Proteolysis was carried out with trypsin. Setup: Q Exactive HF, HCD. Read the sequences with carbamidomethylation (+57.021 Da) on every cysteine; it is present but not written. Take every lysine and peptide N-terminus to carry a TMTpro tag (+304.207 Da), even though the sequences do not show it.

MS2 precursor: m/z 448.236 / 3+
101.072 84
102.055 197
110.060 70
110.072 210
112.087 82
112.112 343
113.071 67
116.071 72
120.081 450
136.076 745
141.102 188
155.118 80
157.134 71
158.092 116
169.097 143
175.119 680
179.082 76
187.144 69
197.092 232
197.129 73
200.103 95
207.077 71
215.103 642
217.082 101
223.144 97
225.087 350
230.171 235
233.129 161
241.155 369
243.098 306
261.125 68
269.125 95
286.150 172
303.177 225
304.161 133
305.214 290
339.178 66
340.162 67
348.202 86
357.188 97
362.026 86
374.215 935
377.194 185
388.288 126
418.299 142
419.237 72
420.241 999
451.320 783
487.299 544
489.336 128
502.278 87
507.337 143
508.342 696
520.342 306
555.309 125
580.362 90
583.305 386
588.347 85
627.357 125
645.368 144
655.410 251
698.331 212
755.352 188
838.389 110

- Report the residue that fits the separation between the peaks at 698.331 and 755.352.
  It works out to 57.021, which fits glycine (G) (residue mass 57.021).

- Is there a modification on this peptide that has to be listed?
  No, there is none to report.

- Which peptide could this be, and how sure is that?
  - DYDGTLAQR - confident

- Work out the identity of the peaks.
  101.072,imm(Q)
112.087,imm(R-NH3)
136.076,imm(Y)
158.092,y1-NH3
175.119,y1
286.150,y2-NH3
303.177,y2
305.214,cleaved tag
357.188,y3-NH3
374.215,y3
420.241,b1
487.299,y4
555.309,a2
583.305,b2
588.347,y5
627.357,y6-H2O
645.368,y6
698.331,b3
755.352,b4
838.389,b5-H2O